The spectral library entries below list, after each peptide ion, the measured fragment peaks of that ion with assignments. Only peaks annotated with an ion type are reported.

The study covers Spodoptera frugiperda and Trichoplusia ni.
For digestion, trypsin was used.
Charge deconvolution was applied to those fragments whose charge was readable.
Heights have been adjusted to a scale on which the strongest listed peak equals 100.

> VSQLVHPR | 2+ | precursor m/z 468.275
(175.1191 22%) = y1
(272.1741 42%) = y2
(409.2325 26%) = y3
(418.7366 20%) = y7 2+
(508.3025 86%) = y4
(621.3814 100%) = y5
(749.4377 21%) = y6
(836.4813 45%) = y7
Probability correct: 0.99

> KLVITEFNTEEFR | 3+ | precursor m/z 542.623
(120.0810 89%) = imm(F)
(158.0926 4%) = y1-NH3
(175.1191 25%) = y1
(185.1652 14%) = int LV-CO
(213.1600 11%) = int LV
(215.1386 6%) = int IT
(224.1754 5%) = b2-H2O
(242.1866 6%) = b2
(262.1181 9%) = int FN
(305.1614 4%) = y2-NH3
(322.1877 47%) = y2
(323.2442 7%) = b3-H2O
(332.1597 4%) = y5-H2O 2+
(341.1641 5%) = y5 2+
(341.2549 22%) = b3
(389.1798 8%) = y6-H2O 2+
(389.6766 12%) = y6-NH3 2+
(426.3453 9%) = a4
(433.2200 8%) = y3-H2O
(443.2510 5%) = int VITE
(451.2302 67%) = y3
(454.3388 34%) = b4
(462.7136 6%) = y7-H2O 2+
(537.3753 23%) = b5-H2O
(555.3874 14%) = b5
(562.2570 12%) = y4-H2O
(580.2728 82%) = y4
(656.4352 11%) = a6
(663.3099 9%) = y5-H2O
(666.4198 19%) = b6-H2O
(681.3212 100%) = y5
(684.4304 87%) = b6
(777.3534 26%) = y6-H2O
(778.3411 66%) = y6-NH3
(795.3641 78%) = y6
(803.5002 5%) = a7
(813.4862 4%) = b7-H2O
(831.5007 38%) = b7
(924.4241 14%) = y7-H2O
(925.4119 53%) = y7-NH3
(942.4247 14%) = y7
(945.5421 19%) = b8
(1071.4718 6%) = y8
(1154.5204 10%) = y9-H2O
Probability correct: 0.99

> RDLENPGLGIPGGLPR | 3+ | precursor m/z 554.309
(155.0816 1%) = int PG
(175.1185 1%) = y1
(212.1028 1%) = int NP
(255.1446 2%) = y2-NH3
(325.1873 5%) = int PGLG
(363.1825 4%) = b6 2+
(383.1820 2%) = b7-NH3 2+
(391.6938 5%) = b7 2+
(442.2802 2%) = y4
(499.2988 8%) = y5
(596.3521 100%) = y6
(628.3068 14%) = b5
(766.4568 8%) = y8
(782.3808 22%) = b7
(895.4592 4%) = b8
(952.4866 47%) = b9
(1037.5688 8%) = a10
(1065.5720 10%) = b10
Probability correct: 0.99